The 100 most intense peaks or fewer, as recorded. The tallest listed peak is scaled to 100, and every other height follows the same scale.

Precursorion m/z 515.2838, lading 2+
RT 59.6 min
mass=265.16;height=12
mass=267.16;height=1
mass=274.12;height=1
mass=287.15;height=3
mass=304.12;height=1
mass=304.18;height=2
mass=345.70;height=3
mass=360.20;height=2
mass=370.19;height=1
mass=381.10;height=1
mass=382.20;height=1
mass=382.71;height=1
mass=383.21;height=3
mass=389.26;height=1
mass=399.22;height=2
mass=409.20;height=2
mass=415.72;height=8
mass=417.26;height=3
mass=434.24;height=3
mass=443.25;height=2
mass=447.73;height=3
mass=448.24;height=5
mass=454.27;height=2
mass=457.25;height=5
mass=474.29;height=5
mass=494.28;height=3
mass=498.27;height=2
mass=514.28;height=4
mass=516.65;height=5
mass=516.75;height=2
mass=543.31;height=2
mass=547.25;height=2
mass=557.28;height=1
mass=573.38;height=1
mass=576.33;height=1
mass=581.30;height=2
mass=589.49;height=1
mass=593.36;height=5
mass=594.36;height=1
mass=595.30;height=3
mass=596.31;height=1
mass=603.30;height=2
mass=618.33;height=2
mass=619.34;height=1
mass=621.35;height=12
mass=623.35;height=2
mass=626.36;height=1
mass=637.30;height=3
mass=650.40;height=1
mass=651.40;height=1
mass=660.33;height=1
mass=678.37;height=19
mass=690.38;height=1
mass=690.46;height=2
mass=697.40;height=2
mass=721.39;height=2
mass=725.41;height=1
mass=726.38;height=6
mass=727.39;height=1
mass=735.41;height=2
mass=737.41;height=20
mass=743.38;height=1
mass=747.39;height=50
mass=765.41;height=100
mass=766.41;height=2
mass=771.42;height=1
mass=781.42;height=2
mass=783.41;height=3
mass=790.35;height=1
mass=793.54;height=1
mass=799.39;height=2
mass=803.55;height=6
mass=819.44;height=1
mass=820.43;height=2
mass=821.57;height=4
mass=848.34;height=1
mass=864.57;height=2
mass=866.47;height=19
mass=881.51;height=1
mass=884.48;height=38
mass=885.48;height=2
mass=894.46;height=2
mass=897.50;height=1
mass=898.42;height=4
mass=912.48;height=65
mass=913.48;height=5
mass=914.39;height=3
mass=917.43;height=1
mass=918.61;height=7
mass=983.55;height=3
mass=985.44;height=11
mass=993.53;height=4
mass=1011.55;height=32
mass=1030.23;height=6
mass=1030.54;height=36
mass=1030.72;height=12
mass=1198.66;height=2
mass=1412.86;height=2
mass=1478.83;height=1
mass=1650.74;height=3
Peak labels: 765.41 = b7; 912.48 = b8; 747.39 = b7-H2O; 884.48 = a8; 737.41 = a7; 678.37 = b6; 265.16 = y2; 621.35 = b5; 726.38 = y7; 457.25 = b4-NH3; 593.36 = a5; 474.29 = b4; 913.48 = b8 13C; 447.73 = b8-H2O^2; 383.21 = b7^2; 287.15 = b2-NH3; 595.30 = y6-H2O; 417.26 = b3; 894.46 = b8-H2O; 304.18 = b2; 409.20 = y4; 766.41 = b7 13C; 885.48 = a8 13C; 727.39 = y7 13C; 389.26 = a3; 596.31 = y6-H2O 13C; 594.36 = a5 13C
Best hit: FRIGFGSFV, 60%; alternatively FRLGFGSFV, 40%
The sequence fits with Ile and with Leu.
Observed mass: 1028.553 Da

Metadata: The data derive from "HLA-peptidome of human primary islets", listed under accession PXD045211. Organism: Homo sapiens. Sample conditions: material: pancreatic islets; clinical group: non-diabetic donor; treatment: none (untreated); extract: HLA class I-bound peptides (W6/32 immunoprecipitation). No protease step here; the peptides were measured undigested. The data come from timsTOF SCP.